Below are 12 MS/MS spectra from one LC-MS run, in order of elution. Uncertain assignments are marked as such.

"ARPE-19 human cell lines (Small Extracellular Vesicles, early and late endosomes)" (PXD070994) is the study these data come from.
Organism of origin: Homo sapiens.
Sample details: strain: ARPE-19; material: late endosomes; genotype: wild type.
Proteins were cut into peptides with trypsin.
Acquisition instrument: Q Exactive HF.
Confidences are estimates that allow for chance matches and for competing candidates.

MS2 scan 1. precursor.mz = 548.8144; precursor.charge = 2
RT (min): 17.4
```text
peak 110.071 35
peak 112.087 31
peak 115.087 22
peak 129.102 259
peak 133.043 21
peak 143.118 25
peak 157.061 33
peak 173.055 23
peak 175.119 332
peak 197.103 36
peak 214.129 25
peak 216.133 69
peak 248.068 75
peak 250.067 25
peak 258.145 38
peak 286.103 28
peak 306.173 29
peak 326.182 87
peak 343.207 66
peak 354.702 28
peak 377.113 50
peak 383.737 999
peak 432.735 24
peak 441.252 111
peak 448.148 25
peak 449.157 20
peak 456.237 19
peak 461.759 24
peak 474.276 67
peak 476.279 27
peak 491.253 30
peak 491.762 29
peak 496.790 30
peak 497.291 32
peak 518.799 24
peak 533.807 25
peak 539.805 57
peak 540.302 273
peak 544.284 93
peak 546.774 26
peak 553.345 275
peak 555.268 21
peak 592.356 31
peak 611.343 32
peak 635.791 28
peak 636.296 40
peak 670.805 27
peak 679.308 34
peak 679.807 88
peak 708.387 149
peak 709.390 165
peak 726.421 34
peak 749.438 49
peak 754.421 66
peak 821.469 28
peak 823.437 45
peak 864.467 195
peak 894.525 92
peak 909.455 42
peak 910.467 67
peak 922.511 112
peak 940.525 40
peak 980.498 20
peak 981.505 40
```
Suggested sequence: SKDGRPLPAR, probability 0.95
Modifications: none
Chemical formula: C46H81N17O14
Theoretical neutral mass: 1095.6149 Da
Explained intensity: 60%
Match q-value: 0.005
Explained peaks: R-17 immonium 112.087; internal DG 173.055; y1 175.119; internal GR 214.129; b2 216.133; y3-17 326.182; y3 343.207; y7^2 383.737; y8-17^2 432.735; y8^2 441.252; b9^2 461.759; y9-17^2 496.790; y9-17^2+i 497.291; precursor-18^2 539.805; precursor-17^2 540.302; b5 544.284; y5 553.345; a7 726.421; y7-17 749.438; b7 754.421; y8-17 864.467; b9 922.511

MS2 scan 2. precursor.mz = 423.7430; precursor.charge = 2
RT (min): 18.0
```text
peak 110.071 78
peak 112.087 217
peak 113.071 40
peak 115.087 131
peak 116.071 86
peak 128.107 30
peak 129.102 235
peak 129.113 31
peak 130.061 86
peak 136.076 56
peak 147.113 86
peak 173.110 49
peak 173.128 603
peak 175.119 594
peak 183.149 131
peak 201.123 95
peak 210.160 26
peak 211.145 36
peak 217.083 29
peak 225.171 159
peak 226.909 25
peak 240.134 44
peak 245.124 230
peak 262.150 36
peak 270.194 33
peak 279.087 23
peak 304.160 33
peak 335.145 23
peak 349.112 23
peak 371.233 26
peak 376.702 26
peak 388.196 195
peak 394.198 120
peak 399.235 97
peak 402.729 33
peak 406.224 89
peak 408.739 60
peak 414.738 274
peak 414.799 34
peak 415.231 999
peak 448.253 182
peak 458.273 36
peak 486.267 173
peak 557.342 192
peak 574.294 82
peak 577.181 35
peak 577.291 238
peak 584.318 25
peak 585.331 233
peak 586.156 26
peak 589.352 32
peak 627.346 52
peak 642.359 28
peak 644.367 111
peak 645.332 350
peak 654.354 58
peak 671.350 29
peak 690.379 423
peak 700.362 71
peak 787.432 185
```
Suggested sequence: RLESVSR, probability 0.99
Modifications: none
Chemical formula: C34H63N13O12
Theoretical neutral mass: 845.4719 Da
Explained intensity: 52%
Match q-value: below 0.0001
Explained peaks: R-17 immonium 112.087; a1 129.113; y1 175.119; internal ES 217.083; y2-17 245.124; y2 262.150; b2 270.194; b3 399.235; precursor-18^2 414.738; precursor-17^2 415.231; y4 448.253; a4 458.273; b4 486.267; a5 557.342; y5 577.291; b5 585.331; b6-18 654.354; y6 690.379

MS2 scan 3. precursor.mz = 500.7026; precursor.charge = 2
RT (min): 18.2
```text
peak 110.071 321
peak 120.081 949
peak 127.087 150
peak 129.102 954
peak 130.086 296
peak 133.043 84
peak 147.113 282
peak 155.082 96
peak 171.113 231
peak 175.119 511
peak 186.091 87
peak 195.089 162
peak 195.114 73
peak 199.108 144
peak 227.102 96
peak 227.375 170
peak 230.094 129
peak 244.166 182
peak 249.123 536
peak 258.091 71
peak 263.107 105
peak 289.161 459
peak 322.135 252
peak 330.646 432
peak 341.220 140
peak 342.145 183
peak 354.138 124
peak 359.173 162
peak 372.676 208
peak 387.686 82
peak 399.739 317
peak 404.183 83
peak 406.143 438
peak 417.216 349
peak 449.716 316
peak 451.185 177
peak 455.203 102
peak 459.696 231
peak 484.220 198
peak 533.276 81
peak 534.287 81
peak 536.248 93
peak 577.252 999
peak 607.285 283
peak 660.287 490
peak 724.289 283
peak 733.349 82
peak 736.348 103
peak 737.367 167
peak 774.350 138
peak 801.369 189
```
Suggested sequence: EFM[Oxidation]C[Carbamidomethyl]QNR, probability 0.99
Modifications: oxidation on M3 and carbamidomethylation on C4
Chemical formula: C39H61N13O14S2
Theoretical neutral mass: 999.3902 Da
Explained intensity: 41%
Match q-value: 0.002
Explained peaks: F immonium 120.081; C(cam) immonium 133.043; y1 175.119; a2 249.123; y2 289.161; y5-17^2 354.138; b3-18 406.143; y3 417.216; y4 577.252; y5-64 660.287; y5 724.289

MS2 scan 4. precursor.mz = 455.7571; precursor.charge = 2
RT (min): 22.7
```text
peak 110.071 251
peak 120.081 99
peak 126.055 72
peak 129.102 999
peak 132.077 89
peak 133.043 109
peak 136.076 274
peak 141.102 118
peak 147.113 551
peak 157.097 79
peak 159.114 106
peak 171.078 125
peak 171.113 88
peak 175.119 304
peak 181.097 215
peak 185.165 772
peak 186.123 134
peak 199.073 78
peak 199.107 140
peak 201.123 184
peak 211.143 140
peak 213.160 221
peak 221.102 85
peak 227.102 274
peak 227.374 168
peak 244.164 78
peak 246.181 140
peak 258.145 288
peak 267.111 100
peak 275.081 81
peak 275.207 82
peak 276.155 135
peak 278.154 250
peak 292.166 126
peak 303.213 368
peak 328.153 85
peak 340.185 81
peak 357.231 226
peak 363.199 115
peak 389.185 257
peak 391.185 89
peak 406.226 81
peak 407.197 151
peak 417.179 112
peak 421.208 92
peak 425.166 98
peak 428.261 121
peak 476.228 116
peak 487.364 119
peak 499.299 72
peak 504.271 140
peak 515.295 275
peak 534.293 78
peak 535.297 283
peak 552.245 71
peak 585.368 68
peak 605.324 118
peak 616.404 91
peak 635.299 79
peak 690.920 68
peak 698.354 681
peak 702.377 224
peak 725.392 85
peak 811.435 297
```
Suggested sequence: VLYKEMK, probability 0.99
Modifications: none
Chemical formula: C42H71N9O11S
Theoretical neutral mass: 909.4994 Da
Explained intensity: 43%
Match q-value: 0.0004
Explained peaks: y1-18 129.102; Y immonium 136.076; y1 147.113; a2 185.165; b2 213.160; y2 278.154; y3-18 389.185; y6^2 406.226; y3 407.197; internal YKE 421.208; internal LYKE 534.293; y4 535.297; internal YKEM 552.245; y5 698.354; y6 811.435

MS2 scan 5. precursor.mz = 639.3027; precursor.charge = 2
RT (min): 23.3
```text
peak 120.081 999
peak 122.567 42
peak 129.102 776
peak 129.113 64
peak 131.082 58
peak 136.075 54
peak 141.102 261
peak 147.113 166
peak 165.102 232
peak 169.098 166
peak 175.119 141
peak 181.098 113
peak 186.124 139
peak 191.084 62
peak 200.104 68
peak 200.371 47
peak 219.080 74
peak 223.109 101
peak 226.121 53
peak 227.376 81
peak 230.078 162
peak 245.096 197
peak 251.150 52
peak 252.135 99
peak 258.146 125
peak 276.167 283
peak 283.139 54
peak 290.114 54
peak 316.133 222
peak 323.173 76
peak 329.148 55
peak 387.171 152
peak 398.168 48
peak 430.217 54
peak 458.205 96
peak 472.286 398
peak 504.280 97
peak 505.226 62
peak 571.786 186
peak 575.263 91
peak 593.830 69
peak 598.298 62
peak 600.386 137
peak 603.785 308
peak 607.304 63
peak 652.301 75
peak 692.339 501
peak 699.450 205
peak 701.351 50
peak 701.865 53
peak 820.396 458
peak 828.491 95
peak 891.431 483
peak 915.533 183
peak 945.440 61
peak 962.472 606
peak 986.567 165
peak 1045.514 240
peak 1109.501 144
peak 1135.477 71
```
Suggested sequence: APM[Oxidation]AAQGMVETR, probability 0.99
Modifications: oxidation on M3
Chemical formula: C51H88N16O18S2
Theoretical neutral mass: 1276.5904 Da
Explained intensity: 46%
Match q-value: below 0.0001
Explained peaks: R immonium 129.113; a2 141.102; b2 169.098; y1 175.119; b3-64 252.135; y2 276.167; internal M[Oxidation]AA 290.114; b3 316.133; b4-64 323.173; b4 387.171; b5 458.205; y4 504.280; y11-64^2 571.786; y11^2 603.785; precursor-64^2 607.304; y6 692.339; y7 820.396; y8 891.431; y9-17 945.440; y9 962.472; y10-64 1045.514; y10 1109.501

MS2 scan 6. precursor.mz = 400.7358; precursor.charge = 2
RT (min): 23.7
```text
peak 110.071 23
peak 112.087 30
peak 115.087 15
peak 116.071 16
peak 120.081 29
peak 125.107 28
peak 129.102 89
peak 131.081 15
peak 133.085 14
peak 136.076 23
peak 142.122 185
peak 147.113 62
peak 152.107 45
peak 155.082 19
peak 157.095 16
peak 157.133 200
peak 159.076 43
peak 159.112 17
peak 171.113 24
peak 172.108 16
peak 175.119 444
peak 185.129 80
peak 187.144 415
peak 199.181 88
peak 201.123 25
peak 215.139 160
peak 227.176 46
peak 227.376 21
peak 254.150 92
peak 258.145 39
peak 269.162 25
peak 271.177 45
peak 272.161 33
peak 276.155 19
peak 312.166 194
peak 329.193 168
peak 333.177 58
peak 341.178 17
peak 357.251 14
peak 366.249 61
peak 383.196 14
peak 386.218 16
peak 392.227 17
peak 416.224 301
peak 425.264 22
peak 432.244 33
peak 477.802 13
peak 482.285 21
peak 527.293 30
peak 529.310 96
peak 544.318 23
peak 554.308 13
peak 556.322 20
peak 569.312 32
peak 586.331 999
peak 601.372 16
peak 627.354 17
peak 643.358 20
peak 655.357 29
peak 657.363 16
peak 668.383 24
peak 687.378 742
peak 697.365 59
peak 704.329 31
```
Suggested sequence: ITGLSPGR, probability 0.99
Modifications: none
Chemical formula: C34H61N11O11
Theoretical neutral mass: 799.4552 Da
Explained intensity: 69%
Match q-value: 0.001
Explained peaks: R-17 immonium 112.087; internal TG-28 131.081; internal PG 155.082; internal TG 159.076; internal GL 171.113; y1 175.119; a2 187.144; internal LS 201.123; b2 215.139; b3-18 254.150; internal GLS 258.145; b3 272.161; y3-17 312.166; y3 329.193; y4 416.224; y5 529.310; y6 586.331; y7 687.378

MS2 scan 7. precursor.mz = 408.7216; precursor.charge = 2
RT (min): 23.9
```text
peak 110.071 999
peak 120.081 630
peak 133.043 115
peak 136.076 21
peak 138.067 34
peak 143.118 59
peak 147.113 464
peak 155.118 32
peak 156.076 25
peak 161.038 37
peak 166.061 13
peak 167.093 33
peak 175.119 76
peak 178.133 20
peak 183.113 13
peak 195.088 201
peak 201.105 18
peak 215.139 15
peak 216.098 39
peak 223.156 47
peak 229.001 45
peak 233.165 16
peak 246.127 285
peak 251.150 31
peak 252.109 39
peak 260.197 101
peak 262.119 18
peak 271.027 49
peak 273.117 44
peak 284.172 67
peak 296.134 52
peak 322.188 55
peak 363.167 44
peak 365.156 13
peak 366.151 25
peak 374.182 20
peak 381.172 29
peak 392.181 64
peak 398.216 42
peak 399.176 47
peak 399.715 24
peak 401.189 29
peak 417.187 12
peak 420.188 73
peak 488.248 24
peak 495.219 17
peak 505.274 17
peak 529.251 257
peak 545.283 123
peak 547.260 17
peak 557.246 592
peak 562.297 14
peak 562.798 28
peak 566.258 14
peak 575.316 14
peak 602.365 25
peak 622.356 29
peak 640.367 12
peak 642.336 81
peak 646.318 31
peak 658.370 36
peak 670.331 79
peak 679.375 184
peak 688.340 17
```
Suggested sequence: HGTNFLK, probability 0.95
Modifications: none
Chemical formula: C37H57N11O10
Theoretical neutral mass: 815.4290 Da
Explained intensity: 69%
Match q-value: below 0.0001
Explained peaks: H immonium 110.071; F immonium 120.081; y1 147.113; a2 167.093; b2 195.088; internal TN 216.098; y2 260.197; internal NF 262.119; internal GTN 273.117; b3 296.134; internal TNF 363.167; precursor-18^2 399.715; internal GTNF 420.188; a5 529.251; b5 557.246; y5 622.356; a6 642.336; b6 670.331; y6 679.375

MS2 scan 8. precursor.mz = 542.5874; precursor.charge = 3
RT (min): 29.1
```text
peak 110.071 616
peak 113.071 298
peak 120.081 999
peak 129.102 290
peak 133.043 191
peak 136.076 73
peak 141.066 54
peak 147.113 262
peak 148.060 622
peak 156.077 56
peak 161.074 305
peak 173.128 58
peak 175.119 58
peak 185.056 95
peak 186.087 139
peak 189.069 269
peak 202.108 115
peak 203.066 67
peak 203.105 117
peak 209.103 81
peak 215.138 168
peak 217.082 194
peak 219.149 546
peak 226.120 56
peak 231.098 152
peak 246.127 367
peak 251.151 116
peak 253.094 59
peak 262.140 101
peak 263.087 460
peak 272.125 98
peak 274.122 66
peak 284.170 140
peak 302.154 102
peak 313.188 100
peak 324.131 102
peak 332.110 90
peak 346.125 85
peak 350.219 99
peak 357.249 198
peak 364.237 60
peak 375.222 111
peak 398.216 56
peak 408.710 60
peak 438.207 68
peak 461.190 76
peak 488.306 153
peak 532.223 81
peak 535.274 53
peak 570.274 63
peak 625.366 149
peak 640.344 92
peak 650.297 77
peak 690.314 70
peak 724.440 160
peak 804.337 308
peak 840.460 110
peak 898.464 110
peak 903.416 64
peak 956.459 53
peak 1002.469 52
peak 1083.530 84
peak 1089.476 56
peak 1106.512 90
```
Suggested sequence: FVC[Carbamidomethyl]LNDNIDHNHK, probability 0.99
Modifications: carbamidomethylation on C3
Chemical formula: C69H104N22O22S
Theoretical neutral mass: 1624.7416 Da
Explained intensity: 33%
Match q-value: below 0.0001
Explained peaks: H immonium 110.071; F immonium 120.081; y1-18 129.102; C(cam) immonium 133.043; y1 147.113; a2 219.149; y2 284.170; y3 398.216; y4 535.274; y5 650.297; y11^2 690.314; y9-17 1089.476; y9 1106.512
Probable second peptide in the scan: ADHHATNGVVHLIDK (3+, m/z 542.95): y2 262.140; b3 324.131; y3 375.222; b4 461.190; y4 488.306; b5 532.223; y5 625.366; y6 724.440; b8 804.337; b10 1002.469

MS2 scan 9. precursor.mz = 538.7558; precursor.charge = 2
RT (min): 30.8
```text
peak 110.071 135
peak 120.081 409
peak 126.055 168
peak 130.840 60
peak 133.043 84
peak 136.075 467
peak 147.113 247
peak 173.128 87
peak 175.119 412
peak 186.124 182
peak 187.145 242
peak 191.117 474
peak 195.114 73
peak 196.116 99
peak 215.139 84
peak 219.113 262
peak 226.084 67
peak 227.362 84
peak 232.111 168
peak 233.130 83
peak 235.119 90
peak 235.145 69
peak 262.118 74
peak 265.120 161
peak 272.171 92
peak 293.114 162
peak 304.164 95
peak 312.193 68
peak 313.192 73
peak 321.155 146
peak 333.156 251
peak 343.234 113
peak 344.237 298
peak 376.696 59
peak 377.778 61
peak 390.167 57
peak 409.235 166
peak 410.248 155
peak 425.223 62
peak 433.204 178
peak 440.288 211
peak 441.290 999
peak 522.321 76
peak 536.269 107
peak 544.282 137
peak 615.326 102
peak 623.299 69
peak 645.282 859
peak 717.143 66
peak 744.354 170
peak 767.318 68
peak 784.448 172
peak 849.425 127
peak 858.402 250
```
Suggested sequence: AFNVPDEER, probability 0.99
Modifications: none
Chemical formula: C46H69N13O17
Theoretical neutral mass: 1075.4934 Da
Explained intensity: 35%
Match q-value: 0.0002
Explained peaks: F immonium 120.081; y1 175.119; a2 191.117; b2 219.113; y2 304.164; b3 333.156; y3 433.204; y5 645.282; y6 744.354; y7 858.402

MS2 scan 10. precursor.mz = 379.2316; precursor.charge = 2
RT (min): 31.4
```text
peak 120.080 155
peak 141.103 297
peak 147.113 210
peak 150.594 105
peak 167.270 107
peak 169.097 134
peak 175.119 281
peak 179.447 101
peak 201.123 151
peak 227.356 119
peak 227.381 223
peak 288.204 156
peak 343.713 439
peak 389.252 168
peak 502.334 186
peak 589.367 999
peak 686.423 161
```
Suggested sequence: APSLTLR, probability 0.60 / APSLLTR, probability 0.40
Explained peaks for the first candidate: a2 141.103; b2 169.097; y1 175.119; internal SL 201.123; y2 288.204; y6^2 343.713; y3 389.252; y4 502.334; y5 589.367; y6 686.423

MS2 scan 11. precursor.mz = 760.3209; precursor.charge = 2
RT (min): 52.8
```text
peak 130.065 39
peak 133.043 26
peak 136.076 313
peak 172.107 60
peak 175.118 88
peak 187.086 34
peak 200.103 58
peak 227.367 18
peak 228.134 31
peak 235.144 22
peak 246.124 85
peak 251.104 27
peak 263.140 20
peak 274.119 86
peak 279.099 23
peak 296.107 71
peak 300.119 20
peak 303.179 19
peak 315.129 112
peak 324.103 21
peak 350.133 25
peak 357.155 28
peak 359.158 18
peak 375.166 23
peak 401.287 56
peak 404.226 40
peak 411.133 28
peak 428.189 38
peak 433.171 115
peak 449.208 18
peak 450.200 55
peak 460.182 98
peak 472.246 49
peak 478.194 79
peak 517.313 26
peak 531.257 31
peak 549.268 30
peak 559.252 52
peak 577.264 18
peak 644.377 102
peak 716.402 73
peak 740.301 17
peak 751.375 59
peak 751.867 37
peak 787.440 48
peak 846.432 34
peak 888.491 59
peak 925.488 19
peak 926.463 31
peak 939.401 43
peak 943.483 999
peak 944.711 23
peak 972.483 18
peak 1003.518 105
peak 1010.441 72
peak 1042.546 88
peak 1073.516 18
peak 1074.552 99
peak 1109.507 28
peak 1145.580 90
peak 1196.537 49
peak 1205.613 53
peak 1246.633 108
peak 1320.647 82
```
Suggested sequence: C[Carbamidomethyl]YSVAAQFEEC[Carbamidomethyl]R, probability 0.99
Modifications: carbamidomethylation on C1 and carbamidomethylation on C11
Chemical formula: C63H94N18O22S2
Theoretical neutral mass: 1518.6231 Da
Explained intensity: 17%
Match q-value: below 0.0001
Explained peaks: a1 133.043; Y immonium 136.076; y1 175.118; a2 296.107; b2 324.103; b3 411.133; y5 740.301; y7 939.401; y8 1010.441; y9 1109.507; y10 1196.537
Probable second peptide in the scan: QADYVPSDQDLLR (2+, m/z 760.38): b2 200.103; b3 315.129; y3 401.287; b4 478.194; b5 577.264; y5 644.377; y7 846.432; y8 943.483; y10 1205.613; y11 1320.647

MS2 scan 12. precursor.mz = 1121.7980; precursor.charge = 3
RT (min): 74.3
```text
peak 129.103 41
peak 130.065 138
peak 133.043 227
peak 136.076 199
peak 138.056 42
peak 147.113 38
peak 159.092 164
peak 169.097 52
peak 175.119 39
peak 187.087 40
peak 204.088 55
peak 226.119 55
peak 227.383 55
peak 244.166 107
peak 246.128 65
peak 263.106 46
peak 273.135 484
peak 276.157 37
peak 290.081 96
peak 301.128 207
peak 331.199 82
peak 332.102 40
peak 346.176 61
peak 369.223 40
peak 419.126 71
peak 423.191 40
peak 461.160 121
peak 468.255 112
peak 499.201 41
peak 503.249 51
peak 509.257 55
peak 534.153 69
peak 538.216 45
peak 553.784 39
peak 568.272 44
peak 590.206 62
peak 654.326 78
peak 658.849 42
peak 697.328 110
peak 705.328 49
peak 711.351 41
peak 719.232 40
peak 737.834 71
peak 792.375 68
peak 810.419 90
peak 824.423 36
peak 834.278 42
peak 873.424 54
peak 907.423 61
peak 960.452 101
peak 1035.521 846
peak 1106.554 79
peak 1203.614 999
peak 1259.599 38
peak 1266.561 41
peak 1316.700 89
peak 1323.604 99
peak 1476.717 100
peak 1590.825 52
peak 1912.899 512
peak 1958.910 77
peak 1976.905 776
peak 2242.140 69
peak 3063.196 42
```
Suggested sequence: NWC[Carbamidomethyl]EEDMENGGC[Carbamidomethyl]EYLC[Carbamidomethyl]LPAPQINDHSPK, probability 0.99
Modifications: carbamidomethylation on C3, carbamidomethylation on C12 and carbamidomethylation on C16
Chemical formula: C140H207N39O50S4
Theoretical neutral mass: 3362.3737 Da
Explained intensity: 61%
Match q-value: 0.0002
Explained peaks: y1-18 129.103; C(cam) immonium 133.043; Y immonium 136.076; y1 147.113; W immonium 159.092; internal PA 169.097; y4-17^2 226.119; y2 244.166; a2 273.135; internal C[Carbamidomethyl]E 290.081; b2 301.128; y3 331.199; internal C[Carbamidomethyl]EE 419.126; b3 461.160; y4 468.255; y9-18^2 509.257; internal C[Carbamidomethyl]EED 534.153; y10^2 553.784; internal PQIND 568.272; b4 590.206; y12^2 658.849; y6 697.328; internal PQINDH 705.328; b5 719.232; y7 810.419; b6 834.278; y9 1035.521; y10 1106.554; y11 1203.614; y12 1316.700; y13 1476.717